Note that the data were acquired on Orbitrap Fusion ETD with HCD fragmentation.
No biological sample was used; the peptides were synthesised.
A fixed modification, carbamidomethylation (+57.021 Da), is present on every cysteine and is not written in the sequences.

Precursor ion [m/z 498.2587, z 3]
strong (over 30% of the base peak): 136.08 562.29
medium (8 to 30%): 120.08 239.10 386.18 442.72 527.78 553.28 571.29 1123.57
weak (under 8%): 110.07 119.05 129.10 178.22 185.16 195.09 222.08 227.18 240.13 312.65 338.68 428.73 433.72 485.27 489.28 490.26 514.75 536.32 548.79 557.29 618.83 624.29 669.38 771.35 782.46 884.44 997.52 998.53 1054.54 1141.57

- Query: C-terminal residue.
  Glycine (G)

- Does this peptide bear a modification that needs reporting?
  Nope.

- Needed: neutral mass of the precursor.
  That works out to 1491.754 Da: (m/z − 1.00728) × 3.

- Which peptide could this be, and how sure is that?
  THTFHFLLGSIYG
Confidence: 0.99

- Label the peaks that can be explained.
  110.07 [H immonium] | 120.08 [F immonium] | 136.08 [Y immonium] | 227.18 [int(LL)] | 239.10 [y2] | 312.65 [b5^2] | 386.18 [b6^2] | 433.72 [b7-H2O^2] | 442.72 [b7^2] | 490.26 [b8-H2O^2] | 527.78 [b9^2] | 562.29 [b10-H2O^2] | 571.29 [b10^2] | 618.83 [b11-H2O^2] | 624.29 [b5] | 771.35 [b6] | 884.44 [b7] | 997.52 [b8] | 998.53 [b8 isotope] | 1054.54 [b9] | 1123.57 [b10-H2O] | 1141.57 [b10]